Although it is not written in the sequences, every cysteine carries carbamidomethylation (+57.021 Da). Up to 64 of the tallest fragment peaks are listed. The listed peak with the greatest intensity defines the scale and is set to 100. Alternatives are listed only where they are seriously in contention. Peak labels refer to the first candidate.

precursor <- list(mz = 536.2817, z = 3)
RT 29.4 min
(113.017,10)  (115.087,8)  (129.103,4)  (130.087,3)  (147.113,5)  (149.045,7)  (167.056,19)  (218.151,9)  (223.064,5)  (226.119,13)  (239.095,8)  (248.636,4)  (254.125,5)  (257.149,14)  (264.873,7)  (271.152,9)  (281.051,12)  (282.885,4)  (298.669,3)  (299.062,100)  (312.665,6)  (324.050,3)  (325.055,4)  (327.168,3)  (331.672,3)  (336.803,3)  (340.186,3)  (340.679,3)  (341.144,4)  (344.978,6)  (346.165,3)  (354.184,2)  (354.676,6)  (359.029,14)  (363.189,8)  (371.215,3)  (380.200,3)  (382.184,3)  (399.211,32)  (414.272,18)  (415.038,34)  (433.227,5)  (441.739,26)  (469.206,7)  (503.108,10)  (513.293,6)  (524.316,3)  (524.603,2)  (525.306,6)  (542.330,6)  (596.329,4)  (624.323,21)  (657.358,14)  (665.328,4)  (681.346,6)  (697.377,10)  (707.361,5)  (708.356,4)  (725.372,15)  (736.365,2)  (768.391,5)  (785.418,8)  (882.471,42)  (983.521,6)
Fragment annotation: {"147.113": "y1 +K", "218.151": "y2 +A", "414.272": "y4 +PV", "542.330": "y5 +Q", "657.358": "y6 +D", "785.418": "y7 +Q", "882.471": "y8 +P", "441.739": "y8 2+", "983.521": "y9 +T", "271.152": "b2 +NR", "399.211": "b3 +Q", "248.636": "b4 2+ +P", "624.323": "b5 +Q", "312.665": "b5 2+", "725.372": "b6 +T", "363.189": "b6 2+", "129.103": "y1-H2O", "130.087": "y1-NH3", "525.306": "y5-NH3", "768.391": "y7-NH3", "433.227": "y8-NH3 2+", "254.125": "b2-NH3", "382.184": "b3-NH3", "707.361": "b6-H2O", "354.184": "b6-H2O 2+", "354.676": "b6-NH3 2+", "371.215": "a3", "596.329": "a5", "697.377": "a6", "226.119": "internal QP", "327.168": "internal PQT", "341.144": "internal PQD", "469.206": "internal PQDQ", "665.328": "internal PQDQPV"}
Suggested sequence: NRQPQTPQDQPVAK
Reliability: very strong, 99%
Mods: none
Calculated monoisotopic mass: 1605.8223 Da
Precursor mass error: +0.6 ppm
Share of listed intensity explained: 51%
Bonds covered: 11 of 13
From protein: LA RNA binding protein, putative (Tc00.1047053511367.60, Q4DYI6)
Stretches of unproven order: N1-R2, P11-V12

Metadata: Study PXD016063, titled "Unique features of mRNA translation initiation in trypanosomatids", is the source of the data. Species listed for the study: Leishmania tarentolae and Trypanosoma cruzi strain CL Brener. Peptides were produced with trypsin as the protease. The instrument in this experiment was Q Exactive.